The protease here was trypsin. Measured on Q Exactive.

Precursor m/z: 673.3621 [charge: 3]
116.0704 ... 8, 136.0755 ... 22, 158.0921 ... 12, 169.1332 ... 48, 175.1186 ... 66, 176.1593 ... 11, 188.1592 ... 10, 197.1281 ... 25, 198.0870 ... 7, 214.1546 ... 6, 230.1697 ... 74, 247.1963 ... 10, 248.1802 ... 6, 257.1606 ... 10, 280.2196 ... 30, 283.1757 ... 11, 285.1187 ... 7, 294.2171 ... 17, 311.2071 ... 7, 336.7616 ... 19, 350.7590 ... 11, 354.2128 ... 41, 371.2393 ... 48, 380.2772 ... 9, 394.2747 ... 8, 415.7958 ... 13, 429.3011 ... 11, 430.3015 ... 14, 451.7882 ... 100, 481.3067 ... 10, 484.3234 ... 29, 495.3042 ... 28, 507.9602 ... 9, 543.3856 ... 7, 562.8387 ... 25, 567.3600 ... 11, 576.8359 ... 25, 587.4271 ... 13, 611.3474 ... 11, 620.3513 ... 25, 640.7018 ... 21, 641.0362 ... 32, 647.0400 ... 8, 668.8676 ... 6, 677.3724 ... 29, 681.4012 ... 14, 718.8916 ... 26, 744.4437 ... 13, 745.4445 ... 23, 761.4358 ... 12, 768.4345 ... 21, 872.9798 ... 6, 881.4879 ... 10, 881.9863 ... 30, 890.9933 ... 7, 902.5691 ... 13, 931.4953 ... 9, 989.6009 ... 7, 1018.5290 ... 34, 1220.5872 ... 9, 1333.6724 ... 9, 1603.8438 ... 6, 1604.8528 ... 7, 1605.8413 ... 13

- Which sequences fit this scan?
  - [+229.1629]-K[+229.1629]LSDSYSNT[+79.9663]LPVR | firm

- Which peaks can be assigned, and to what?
  * 451.7882 = b4²⁺
* 230.1697 = intact tag
* 175.1186 = y1
* 371.2393 = y3
* 169.1332 = int PV-CO
* 354.2128 = y3-NH3
* 1018.5290 = y9-H3PO4
* 641.0362 = prec-H3PO4³⁺ iso1
* 484.3234 = y4
* 677.3724 = b8²⁺
* 495.3042 = b5²⁺
* 718.8916 = b9-H3PO4²⁺
* 620.3513 = b7²⁺
* 576.8359 = b6²⁺
* 197.1281 = int PV
* 136.0755 = Imm-Y
* 768.4345 = y7-H3PO4
* 640.7018 = prec-H3PO4³⁺
* 294.2171 = b1²⁺
* 681.4012 = y6-H3PO4
* 902.5691 = b4
* 587.4271 = b1
* 158.0921 = y1-NH3
* 567.3600 = y5-H3PO4
* 350.7590 = b2²⁺
* 611.3474 = b7-H2O²⁺
* 257.1606 = y2-NH3
* 1333.6724 = y12-H3PO4
* 1220.5872 = y11-H3PO4
* 931.4953 = y8-H3PO4
* 394.2747 = b3²⁺
* 989.6009 = b5

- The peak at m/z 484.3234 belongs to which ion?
  Ion: y4. m/z: 484.3234. Corresponds to the last 4 residues (LPVR), charge 1+.